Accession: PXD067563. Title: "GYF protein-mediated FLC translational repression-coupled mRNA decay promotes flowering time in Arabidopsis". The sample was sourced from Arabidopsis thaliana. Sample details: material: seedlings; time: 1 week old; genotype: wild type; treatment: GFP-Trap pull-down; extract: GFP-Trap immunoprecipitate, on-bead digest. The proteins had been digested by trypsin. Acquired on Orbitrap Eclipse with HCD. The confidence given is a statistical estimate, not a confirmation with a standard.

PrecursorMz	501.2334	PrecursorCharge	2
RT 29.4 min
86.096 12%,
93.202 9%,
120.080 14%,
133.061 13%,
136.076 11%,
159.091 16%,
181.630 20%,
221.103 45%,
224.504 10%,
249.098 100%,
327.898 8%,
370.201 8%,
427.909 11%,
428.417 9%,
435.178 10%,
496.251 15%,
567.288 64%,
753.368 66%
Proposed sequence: (-17.03)-QHWATYGR 90%
Modifications: cyclisation to pyroglutamate on the N-terminus; Elemental formula: C46H60N14O12; Intensity explained: 74%; Backbone bonds with an ion: 3 of 7; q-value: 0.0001; Precursor neutral mass: 1000.452 Da
Peak annotations: 496.251 (y4) | 567.288 (y5) | 753.368 (y6) | 249.098 (b2) | 435.178 (b3) | 221.103 (a2) | 136.076 (imm(Y)) | 159.091 (imm(W))